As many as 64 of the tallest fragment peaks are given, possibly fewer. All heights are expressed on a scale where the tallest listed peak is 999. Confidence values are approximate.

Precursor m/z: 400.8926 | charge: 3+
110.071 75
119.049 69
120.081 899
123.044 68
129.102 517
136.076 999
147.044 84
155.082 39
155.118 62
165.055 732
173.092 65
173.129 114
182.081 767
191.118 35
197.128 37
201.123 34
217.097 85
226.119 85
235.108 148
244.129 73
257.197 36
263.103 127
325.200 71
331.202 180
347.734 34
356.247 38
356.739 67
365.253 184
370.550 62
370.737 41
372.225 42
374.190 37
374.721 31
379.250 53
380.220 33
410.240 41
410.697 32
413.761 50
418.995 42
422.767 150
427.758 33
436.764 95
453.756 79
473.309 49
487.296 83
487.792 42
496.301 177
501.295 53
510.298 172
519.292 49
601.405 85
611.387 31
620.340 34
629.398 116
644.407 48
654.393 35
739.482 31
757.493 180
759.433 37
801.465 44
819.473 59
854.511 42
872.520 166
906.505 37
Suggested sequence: FDKKTKASLY, 0.99
Calculated mass: 1199.6550 Da
Matched intensity: 47%
Cleavages seen: 7 of 9
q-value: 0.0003
Protein match: Hydroxymethylglutaryl-CoA synthase, mitochondrial (HMGCS2, P54868)
Position in protein: 364-373
Observed mass: 1199.656 Da
Residues the ladder does not order: F1-D2
Explained peaks:
ion	m/z
immonium Y	136.08
immonium F	120.08
y1	182.08
b9++	510.30
a2	235.11
b2	263.10
SL-CO internal	173.13
b8++	453.76
DK internal	244.13
b7	819.47
b9-H2O++	501.30
b4	519.29
b7-H2O	801.47
DKK internal	372.23
b7++	410.24
b8	906.51
KK internal	257.20
b5	620.34
SL internal	201.12
b6++	374.72

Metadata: The sample derives from Homo sapiens. Sample conditions: extract: HLA-I bound peptides (immunoprecipitation). The peptides under study were measured in the absence of a protease digestion step. The instrument was Orbitrap Fusion Lumos, and the fragmentation method was HCD.